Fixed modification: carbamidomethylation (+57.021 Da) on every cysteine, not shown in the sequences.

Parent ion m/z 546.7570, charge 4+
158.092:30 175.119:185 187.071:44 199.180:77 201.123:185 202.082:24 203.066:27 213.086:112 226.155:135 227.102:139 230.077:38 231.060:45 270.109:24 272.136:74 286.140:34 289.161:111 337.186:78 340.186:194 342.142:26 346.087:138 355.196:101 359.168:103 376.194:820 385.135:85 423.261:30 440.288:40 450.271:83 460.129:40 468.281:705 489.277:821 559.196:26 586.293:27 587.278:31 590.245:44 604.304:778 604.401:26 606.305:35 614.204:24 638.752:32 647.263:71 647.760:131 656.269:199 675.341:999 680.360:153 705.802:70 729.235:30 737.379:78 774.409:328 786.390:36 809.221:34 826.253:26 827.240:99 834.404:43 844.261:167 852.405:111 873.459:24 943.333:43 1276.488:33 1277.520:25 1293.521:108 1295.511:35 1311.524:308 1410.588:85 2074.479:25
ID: KPELPDGDNDDDVVADISNR
Estimated probability: 99%
Alternative assignments: n/a
Modifications: none | Calculated monoisotopic mass: 2182.9978 Da | Precursor error: +0.5 ppm | Bond coverage: 14 of 19 | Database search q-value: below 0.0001 | Neutral mass: 2182.999 Da
Labelled peaks:
158.092 30 y1-NH3
175.119 185 y1
187.071 44 internal-AD
199.180 77 n/a
201.123 185 internal-IS
202.082 24 internal-SN
203.066 27 internal-DD-CO
213.086 112 internal-PD
226.155 135 b2
227.102 139 internal-PE
230.077 38 internal-DN
231.060 45 internal-DD
270.109 24 internal-PDG
272.136 74 y2-NH3
286.140 34 internal-VAD
289.161 111 y2
337.186 78 b3-H2O
340.186 194 internal-PEL
342.142 26 n/a
346.087 138 internal-DDD
355.196 101 b3
359.168 103 y3-NH3
376.194 820 y3
385.135 85 internal-PDGD
423.261 30 n/a
440.288 40 a4
450.271 83 b4-H2O
460.129 40 internal-DNDD
468.281 705 b4
489.277 821 y4
559.196 26 n/a
586.293 27 y5-H2O
587.278 31 y5-NH3
590.245 44 b11-NH3 2+
604.304 778 y5
604.401 26 n/a
606.305 35 n/a
614.204 24 internal-PDGDND
638.752 32 n/a
647.263 71 b12-H2O 2+
647.760 131 b12-NH3 2+
656.269 199 b12 2+
675.341 999 y6
680.360 153 b6
705.802 70 b13 2+
729.235 30 n/a
737.379 78 b7
774.409 328 y7
786.390 36 n/a
809.221 34 n/a
826.253 26 n/a
827.240 99 n/a
834.404 43 b8-H2O
844.261 167 n/a
852.405 111 b8
873.459 24 n/a
943.333 43 n/a
1276.488 33 n/a
1277.520 25 n/a
1293.521 108 b12-H2O
1295.511 35 n/a
1311.524 308 b12
1410.588 85 b13
2074.479 25 n/a

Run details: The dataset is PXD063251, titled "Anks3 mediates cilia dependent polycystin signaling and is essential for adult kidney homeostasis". Taxonomy: Mus musculus. The sample: strain: Pkd1 flox/flox; Pax8rtTA; TetOCre; material: primary kidney cell culture; extract: anti-Anks3 immunoprecipitate, 75 kDa gel band. Proteolysis was carried out with trypsin. Run on Q Exactive Plus.